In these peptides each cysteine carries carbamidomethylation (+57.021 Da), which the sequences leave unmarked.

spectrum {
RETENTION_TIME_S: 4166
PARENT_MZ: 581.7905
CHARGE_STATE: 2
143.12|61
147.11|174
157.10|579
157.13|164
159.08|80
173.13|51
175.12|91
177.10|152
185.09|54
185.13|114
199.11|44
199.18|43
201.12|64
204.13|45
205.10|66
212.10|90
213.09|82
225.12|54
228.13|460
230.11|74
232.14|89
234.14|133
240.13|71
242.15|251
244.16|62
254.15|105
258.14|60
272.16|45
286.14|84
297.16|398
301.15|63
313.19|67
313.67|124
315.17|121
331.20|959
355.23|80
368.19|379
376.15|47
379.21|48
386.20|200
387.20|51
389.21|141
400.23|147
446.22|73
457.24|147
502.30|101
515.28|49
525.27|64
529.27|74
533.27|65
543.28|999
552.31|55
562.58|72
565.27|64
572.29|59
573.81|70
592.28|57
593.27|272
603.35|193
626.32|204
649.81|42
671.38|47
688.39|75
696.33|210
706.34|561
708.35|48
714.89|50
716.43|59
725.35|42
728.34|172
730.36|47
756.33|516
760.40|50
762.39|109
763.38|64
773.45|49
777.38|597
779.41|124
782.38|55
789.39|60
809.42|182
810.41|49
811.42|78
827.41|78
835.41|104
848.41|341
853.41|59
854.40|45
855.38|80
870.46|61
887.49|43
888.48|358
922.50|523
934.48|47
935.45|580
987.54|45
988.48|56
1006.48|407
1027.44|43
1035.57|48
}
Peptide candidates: {"[+43.0058]-LASAAYPDPSK": "99%"}
Formula: C51H79N13O18
Theoretical neutral mass: 1161.5666 Da
Mass error: -0.1 ppm
Backbone bonds with an ion: 10 of 10
Protein: Tyrosine--tRNA ligase, cytoplasmic (YARS1, P54577)
Location: 336-346
Protein's organism: Homo sapiens
Observed mass: 1161.566 Da
Interpreted peaks:
147.11  y1+
157.10  b1+
159.08  int. AS
185.09  int. PS
212.10  int. ASA-H2O
213.09  int. PD
228.13  b2+
230.11  int. ASA
234.14  y2+
297.16  b3-H2O+
301.15  int. ASAA
313.19  y3-H2O+
315.17  b3+
331.20  y3+
368.19  b4-H2O+
376.15  int. YPD
386.20  b4+
446.22  y4+
457.24  b5+
525.27  y5-H2O+
543.28  y5+
706.34  y6+
777.38  y7+
848.41  y8+
935.45  y9+
988.48  y10-H2O+
1006.48  y10+

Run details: The sample was prepared from Homo sapiens. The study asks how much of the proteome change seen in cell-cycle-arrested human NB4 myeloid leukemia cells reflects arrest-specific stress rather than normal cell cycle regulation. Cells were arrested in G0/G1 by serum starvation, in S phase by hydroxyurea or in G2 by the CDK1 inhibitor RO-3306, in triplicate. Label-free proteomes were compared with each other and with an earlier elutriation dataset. Protease for the digest: trypsin. How were the ions fragmented? By HCD.